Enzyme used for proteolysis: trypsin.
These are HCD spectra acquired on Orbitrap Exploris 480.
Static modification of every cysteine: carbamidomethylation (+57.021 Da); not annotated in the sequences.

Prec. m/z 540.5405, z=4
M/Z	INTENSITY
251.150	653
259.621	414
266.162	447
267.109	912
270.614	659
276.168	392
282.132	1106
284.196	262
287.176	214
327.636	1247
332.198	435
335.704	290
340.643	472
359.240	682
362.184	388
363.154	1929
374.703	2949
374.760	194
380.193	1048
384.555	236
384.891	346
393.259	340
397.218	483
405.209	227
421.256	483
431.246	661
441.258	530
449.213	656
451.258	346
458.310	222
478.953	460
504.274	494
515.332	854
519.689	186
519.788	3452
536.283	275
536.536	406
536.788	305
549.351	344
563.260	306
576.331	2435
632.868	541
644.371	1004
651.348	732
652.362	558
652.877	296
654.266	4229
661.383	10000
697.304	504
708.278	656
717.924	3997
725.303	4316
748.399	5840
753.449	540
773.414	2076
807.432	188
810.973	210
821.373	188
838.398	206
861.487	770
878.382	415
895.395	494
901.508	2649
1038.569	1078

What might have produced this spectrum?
{"HELCNALGILHKEEGVALR": "99%"}

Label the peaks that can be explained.
internal-LH at 251.150; internal-HK at 266.162; b2 at 267.109; b4++ at 270.614; internal-LGI at 284.196; b5++ at 327.636; y3 at 359.240; b3-H2O at 362.184; b6++ at 363.154; b3 at 380.193; y10+++ at 384.555; internal-GILH at 421.256; y12+++ at 441.258; y8++ at 451.258; y4 at 458.310; y13+++ at 478.953; y5 at 515.332; y9++ at 519.788; p-NH3++++ at 536.283; p-NH3++++ iso1 at 536.536; p-NH3++++ iso2 at 536.788; y10++ at 576.331; y11++ at 632.868; y6 at 644.371; b5 at 654.266; y12++ at 661.383; a6 at 697.304; b6-NH3 at 708.278; y13++ at 717.924; b6 at 725.303; y14++ at 753.449; y7 at 773.414; b8-NH3 at 878.382; y8 at 901.508; y9 at 1038.569

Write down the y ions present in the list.
y3, y4, y5, y6, y7, y8, y9, y10, y11, y12, y13 and y14.

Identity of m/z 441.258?
The signal at m/z 441.258 is annotated y12+++: the last 12 residues (GILHKEEGVALR), charge 3+.

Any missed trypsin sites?
1: after K12.

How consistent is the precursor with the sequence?
The error is +0.5 ppm, given a calculated m/z of 540.5402.